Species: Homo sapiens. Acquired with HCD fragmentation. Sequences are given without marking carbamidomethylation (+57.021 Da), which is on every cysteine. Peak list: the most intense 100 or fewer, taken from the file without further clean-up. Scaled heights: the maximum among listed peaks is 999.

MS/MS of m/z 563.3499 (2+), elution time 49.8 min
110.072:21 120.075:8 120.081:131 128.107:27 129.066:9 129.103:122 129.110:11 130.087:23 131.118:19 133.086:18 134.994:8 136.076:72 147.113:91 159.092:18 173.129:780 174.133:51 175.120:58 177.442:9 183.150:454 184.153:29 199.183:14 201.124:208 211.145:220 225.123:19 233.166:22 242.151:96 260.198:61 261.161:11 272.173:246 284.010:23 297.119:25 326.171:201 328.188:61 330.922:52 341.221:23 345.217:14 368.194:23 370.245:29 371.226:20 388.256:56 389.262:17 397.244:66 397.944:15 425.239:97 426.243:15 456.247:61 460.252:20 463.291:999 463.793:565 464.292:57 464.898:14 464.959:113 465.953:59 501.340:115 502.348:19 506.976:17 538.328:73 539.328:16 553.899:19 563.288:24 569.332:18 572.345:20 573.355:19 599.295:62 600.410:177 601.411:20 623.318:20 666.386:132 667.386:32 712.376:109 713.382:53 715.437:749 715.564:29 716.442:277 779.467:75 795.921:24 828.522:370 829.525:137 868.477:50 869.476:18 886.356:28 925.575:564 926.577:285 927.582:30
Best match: TVPLDVLQIK
Est. probability: 99%
Next best: none close
PTMs: none; Elemental formula: C52H92N12O15; Precursor mass error: +4.2 ppm; Intensity explained: 81%; Bonds covered: 8 of 9; Protein: Acylglycerol kinase, mitochondrial (AGK, Q53H12); Location: 187-196; Protein's organism: Homo sapiens
Peaks accounted for: y1-H2O+ 129.103 | y1-NH3+ 130.087 | y1+ 147.113 | a2+ 173.129 | a2+ 13C 174.133 | internal PL-CO 183.150 | internal PL-CO 13C 184.153 | b2+ 201.124 | internal PL 211.145 | internal LQ 242.151 | y2+ 260.198 | internal PLD 326.171 | internal LDV 328.188 | internal VLQ 341.221 | y3-H2O+ 370.245 | y3-NH3+ 371.226 | y3+ 388.256 | y3+ 13C 389.262 | internal VPLD 425.239 | internal VPLD 13C 426.243 | internal DVLQ 456.247 | y8++ 463.291 | y8++ 13C 463.793 | y8++ 13C2 464.292 | y4+ 501.340 | internal PLDVL 538.328 | internal PLDVL 13C 539.328 | y5+ 600.410 | y5+ 13C 601.411 | internal PLDVLQ 666.386 | internal PLDVLQ 13C 667.386 | y6+ 715.437 | y6+ 13C 716.442 | y7+ 828.522 | y7+ 13C 829.525 | y8+ 925.575 | y8+ 13C 926.577 | y8+ 13C2 927.582